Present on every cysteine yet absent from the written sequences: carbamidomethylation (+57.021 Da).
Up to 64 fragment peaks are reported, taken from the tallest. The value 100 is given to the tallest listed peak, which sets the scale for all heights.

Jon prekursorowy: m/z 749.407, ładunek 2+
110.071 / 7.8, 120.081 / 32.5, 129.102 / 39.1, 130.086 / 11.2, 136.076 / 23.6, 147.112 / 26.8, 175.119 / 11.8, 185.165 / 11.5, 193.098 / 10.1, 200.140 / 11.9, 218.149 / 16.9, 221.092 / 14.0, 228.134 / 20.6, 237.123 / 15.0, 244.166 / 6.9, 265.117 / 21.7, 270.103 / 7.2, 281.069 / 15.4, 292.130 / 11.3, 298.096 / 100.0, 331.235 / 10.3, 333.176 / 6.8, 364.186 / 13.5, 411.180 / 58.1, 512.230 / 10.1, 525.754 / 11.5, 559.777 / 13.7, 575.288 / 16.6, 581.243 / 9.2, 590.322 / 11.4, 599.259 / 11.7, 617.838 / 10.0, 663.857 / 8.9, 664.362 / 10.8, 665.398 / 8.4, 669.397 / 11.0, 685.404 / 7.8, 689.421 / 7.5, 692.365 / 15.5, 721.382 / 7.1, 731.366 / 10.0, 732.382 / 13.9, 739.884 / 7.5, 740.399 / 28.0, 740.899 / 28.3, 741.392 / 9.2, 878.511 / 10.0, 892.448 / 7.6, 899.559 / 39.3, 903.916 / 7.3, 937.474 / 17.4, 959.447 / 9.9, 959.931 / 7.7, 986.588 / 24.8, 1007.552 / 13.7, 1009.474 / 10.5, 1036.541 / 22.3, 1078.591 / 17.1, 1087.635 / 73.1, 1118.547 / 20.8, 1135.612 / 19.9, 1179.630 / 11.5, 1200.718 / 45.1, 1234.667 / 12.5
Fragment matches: 147.112 (y1 +K) | 218.149 (y2 +A) | 331.235 (y3 +L) | 689.421 (y7) | 899.559 (y9 +PI) | 986.588 (y10 +S) | 1087.635 (y11 +T) | 1200.718 (y12 +I) | 669.397 (y13^2 +H) | 298.096 (b2 +CH) | 411.180 (b3 +I) | 512.230 (b4 +T) | 599.259 (b5 +S) | 129.102 (y1-H2O) | 130.086 (y1-NH3) | 200.140 (y2-H2O) | 581.243 (b5-H2O) | 525.754 (b10-H2O^2) | 575.288 (b11-H2O^2) | 270.103 (a2) | 740.399 (prec-H2O^2) | 740.899 (prec-NH3^2) | 110.071 (imm(H))
Top candidate: CHITSPITGTVLAK
Assignment confidence: 99%
Modifications: only the fixed ones
Theoretical neutral mass: 1496.8021 Da
Backbone bonds with an ion: 9 of 13
Precursor neutral mass: 1496.799 Da
Further peaks fit a co-eluting peptide: GYASPEGNLAFNEK (2+), giving 221.092 (b2) | 292.130 (b3) | 721.382 (y6) | 892.448 (y8) | 1118.547 (y10)

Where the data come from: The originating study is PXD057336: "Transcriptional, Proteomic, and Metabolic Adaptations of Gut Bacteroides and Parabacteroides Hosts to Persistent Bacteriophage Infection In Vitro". The protein sample was treated with trypsin for digestion. Fragmentation was carried out by HCD, with Orbitrap Exploris 480 as the instrument.